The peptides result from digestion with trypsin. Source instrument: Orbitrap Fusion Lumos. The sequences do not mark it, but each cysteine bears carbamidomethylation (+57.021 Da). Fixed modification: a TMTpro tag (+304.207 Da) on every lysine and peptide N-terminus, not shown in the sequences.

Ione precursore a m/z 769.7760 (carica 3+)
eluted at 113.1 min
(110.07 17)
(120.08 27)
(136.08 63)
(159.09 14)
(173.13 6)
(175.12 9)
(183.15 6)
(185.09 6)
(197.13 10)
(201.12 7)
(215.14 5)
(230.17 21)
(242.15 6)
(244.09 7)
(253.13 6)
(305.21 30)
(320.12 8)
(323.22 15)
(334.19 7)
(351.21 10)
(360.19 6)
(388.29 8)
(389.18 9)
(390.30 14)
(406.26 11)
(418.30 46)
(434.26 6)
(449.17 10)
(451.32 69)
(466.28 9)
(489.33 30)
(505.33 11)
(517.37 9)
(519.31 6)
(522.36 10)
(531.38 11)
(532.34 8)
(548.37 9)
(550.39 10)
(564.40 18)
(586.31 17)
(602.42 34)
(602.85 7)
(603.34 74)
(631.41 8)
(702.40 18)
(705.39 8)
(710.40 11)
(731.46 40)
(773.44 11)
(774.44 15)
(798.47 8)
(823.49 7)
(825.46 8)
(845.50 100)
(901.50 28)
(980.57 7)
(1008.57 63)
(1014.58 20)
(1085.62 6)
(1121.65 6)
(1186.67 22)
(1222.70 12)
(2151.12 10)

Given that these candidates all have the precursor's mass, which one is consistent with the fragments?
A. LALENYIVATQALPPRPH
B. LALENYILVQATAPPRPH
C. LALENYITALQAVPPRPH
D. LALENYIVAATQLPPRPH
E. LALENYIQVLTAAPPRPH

LALENYITALQAVPPRPH, choice C. b and y ions with a match: 10 for A, 10 for B, 16 for C, 10 for D and 10 for E.

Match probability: 99%
Ion assignments: 110.07 (imm(H)); 136.08 (imm(Y)); 197.13 (VP internal); 215.14 (IT internal); 242.15 (LQ internal); 244.09 (EN internal); 253.13 (y2); 305.21 (intact tag); 351.21 (PPR internal); 390.30 (a1); 418.30 (b1); 489.33 (b2); 586.31 (y5-NH3); 602.42 (b3); 603.34 (y5); 702.40 (y6); 731.46 (b4); 773.44 (y7); 845.50 (b5); 901.50 (y8); 980.57 (a6); 1008.57 (b6); 1014.58 (y9); 1085.62 (y10); 1121.65 (b7); 1186.67 (y11); 1222.70 (b8)